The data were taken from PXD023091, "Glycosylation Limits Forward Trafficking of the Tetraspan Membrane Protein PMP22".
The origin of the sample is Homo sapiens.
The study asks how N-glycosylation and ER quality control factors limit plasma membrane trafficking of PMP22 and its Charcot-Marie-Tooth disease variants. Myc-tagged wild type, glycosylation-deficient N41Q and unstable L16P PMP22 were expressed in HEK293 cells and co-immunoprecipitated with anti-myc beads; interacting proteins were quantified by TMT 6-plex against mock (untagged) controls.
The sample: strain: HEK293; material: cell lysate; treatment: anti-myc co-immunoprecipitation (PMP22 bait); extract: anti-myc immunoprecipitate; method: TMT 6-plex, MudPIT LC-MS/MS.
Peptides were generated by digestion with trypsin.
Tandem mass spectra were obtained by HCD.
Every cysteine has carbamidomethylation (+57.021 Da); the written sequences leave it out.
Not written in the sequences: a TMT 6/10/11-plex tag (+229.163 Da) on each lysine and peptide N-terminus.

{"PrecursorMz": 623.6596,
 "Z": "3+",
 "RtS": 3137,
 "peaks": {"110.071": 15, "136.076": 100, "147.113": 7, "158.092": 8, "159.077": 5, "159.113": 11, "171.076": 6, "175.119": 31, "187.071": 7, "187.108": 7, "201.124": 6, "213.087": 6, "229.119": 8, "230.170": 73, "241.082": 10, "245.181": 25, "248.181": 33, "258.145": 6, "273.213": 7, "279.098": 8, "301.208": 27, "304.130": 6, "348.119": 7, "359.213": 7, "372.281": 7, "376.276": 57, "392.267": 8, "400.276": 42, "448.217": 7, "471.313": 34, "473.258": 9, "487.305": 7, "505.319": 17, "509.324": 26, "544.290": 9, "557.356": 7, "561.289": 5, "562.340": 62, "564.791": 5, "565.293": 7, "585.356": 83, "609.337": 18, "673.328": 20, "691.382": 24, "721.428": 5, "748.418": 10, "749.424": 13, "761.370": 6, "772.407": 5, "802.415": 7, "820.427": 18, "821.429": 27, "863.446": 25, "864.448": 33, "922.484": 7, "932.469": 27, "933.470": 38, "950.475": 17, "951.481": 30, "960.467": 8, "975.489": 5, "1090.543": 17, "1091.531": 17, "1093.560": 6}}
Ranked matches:
* AVANYDSVEEGEK (secure)
Modifications: only the fixed ones | Formula: C75[13C]8H131N17[15N]2O29 | Matched intensity: 59% | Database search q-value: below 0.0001 | Protein's organism: Homo sapiens | Observed mass: 1867.957 Da
Identified fragments: immonium Y = 136.076, b4 = 585.356, tag ion = 230.170, y3 = 562.340, y1 = 376.276, b2 = 400.276, b3 = 471.313, b1 = 301.208, b7-H2O = 932.469, b6 = 863.446, y4 = 691.382, y5 = 820.427, b7 = 950.475, y2 = 505.319, SV-CO internal = 159.113, b5 = 748.418, YD internal = 279.098, VE internal = 229.119, SV internal = 187.108, a1 = 273.213, a2 = 372.281, y5-H2O = 802.415, y2-H2O = 487.305, EG internal = 187.071, VANY internal = 448.217, a7 = 922.484, VE-CO internal = 201.124, EG-CO internal = 159.077